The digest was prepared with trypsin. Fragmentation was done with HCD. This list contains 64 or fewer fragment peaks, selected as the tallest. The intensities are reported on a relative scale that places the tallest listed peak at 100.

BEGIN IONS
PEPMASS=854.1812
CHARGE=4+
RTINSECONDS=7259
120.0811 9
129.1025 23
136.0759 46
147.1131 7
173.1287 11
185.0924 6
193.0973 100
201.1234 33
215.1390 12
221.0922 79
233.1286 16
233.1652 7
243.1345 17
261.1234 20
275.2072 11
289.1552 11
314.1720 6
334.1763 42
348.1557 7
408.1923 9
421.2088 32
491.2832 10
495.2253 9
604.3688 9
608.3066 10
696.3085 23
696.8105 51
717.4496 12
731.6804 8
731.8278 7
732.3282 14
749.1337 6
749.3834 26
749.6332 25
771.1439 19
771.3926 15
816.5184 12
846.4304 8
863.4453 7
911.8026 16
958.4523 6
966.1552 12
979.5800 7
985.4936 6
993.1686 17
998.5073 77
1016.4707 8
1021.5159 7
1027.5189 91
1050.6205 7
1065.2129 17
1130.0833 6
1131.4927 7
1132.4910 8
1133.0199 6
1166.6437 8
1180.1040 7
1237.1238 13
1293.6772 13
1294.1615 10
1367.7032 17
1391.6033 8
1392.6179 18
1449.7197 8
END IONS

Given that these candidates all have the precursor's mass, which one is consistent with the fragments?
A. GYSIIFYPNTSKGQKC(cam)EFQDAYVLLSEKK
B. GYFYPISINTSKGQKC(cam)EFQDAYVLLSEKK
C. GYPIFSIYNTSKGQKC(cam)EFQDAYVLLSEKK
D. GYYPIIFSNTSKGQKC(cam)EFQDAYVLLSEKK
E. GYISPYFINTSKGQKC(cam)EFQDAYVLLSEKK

Final answer: E, GYISPYFINTSKGQKC(cam)EFQDAYVLLSEKK. Per candidate, the matched b and y ions number 15 for A, 13 for B, 12 for C, 12 for D and 19 for E.

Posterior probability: 99%
Matched peaks:
120.0811,Imm-F
129.1025,y1-H2O
136.0759,Imm-Y
147.1131,y1
173.1287,internal IS-CO
185.0924,internal SP
193.0973,a2
201.1234,internal IS
221.0922,b2
233.1286,internal PY-CO
261.1234,internal PY
275.2072,y2
334.1763,b3
348.1557,internal SPY
408.1923,internal PYF
421.2088,b4
491.2832,y4
495.2253,internal SPYF
604.3688,y5
717.4496,y6
816.5184,y7
911.8026,y23+++
966.1552,y24+++
979.5800,y8
998.5073,y25+++
1027.5189,y26+++
1050.6205,y9
1065.2129,y27+++
1180.1040,y20++
1237.1238,y21++
1293.6772,y22++